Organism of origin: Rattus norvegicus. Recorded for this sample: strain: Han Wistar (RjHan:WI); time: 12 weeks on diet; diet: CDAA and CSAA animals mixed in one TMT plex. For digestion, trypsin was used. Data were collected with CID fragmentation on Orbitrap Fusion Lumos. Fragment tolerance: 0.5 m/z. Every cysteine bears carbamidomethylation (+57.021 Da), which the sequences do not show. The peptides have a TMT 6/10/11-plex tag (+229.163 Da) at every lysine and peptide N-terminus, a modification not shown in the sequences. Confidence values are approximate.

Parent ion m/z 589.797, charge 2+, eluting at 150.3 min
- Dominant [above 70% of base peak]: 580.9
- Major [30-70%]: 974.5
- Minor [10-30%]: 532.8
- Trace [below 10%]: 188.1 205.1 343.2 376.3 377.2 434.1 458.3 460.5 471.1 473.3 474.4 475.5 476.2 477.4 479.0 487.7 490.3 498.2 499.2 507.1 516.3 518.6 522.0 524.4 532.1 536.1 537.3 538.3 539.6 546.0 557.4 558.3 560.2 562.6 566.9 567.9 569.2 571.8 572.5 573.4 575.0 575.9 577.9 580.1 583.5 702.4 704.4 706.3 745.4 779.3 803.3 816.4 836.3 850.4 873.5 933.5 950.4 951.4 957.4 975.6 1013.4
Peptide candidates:
1) LTEENGTW | 0.98
Calculated monoisotopic mass: 1177.5818 Da
Bonds covered: 5 of 7
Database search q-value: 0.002
Precursor neutral mass: 1177.579 Da
Termini: one end was not made by the enzyme
Order taken from the database: L1-E3
Ion assignments: y1 (205.1) | b3 (573.4) | b4 (702.4) | b5 (816.4) | b6 (873.5) | b7 (974.5) | b7-17 (957.4) | precursor-18^2 (580.9) | b7+i (975.6)